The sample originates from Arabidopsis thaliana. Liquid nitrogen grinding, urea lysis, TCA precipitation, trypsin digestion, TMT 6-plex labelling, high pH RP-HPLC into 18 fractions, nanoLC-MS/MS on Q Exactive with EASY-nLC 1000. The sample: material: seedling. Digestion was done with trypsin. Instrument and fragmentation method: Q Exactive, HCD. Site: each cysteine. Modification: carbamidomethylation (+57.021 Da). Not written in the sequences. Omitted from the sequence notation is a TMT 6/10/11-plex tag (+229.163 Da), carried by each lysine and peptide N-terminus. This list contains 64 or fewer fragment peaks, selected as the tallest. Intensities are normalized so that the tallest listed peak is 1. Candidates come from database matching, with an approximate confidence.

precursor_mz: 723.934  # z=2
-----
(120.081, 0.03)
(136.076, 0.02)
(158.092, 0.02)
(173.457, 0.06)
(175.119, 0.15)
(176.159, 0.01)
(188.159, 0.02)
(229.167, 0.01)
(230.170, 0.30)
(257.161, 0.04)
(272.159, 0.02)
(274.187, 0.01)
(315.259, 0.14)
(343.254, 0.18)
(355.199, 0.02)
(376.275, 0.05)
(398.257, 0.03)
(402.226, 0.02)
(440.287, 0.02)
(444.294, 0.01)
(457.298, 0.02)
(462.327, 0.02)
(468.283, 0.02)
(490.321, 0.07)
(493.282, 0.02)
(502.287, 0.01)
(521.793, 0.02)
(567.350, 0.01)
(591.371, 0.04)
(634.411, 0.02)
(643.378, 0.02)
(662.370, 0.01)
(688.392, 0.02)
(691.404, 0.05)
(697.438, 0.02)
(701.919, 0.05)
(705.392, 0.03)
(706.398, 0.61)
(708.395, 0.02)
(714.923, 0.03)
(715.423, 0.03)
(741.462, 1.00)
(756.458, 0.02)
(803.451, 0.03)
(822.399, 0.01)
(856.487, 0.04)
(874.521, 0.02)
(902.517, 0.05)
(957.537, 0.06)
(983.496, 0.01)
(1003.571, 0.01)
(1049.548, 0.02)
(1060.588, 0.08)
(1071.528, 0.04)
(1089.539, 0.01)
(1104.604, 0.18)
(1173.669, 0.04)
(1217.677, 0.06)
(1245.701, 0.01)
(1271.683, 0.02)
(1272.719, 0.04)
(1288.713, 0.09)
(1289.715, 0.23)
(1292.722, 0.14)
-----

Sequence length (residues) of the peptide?
Number of residues: 11.

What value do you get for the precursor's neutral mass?
In daltons, 1445.853, from (m/z − 1.00728) × 2.

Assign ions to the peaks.
120.081 is immonium F, 158.092 is y1-NH3, 175.119 is y1, 230.170 is whole tag, 257.161 is y2-NH3, 272.159 is TGL internal, 274.187 is y2, 315.259 is a1, 343.254 is b1, 355.199 is PVTG internal, 444.294 is y4, 462.327 is a2, 468.283 is PVTGL internal, 490.321 is b2, 567.350 is PVTGLV internal, 591.371 is b3, 688.392 is b4-H2O, 706.398 is b4, 714.923 is precursor-H2O++, 715.423 is precursor-NH3++, 741.462 is y7, 803.451 is b5, 856.487 is y8, 874.521 is a6, 902.517 is b6, 957.537 is y9, 1003.571 is b7, 1060.588 is b8, 1104.604 is y10, 1173.669 is b9

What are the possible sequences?
* IFTDPVTGLVR | probable, 90%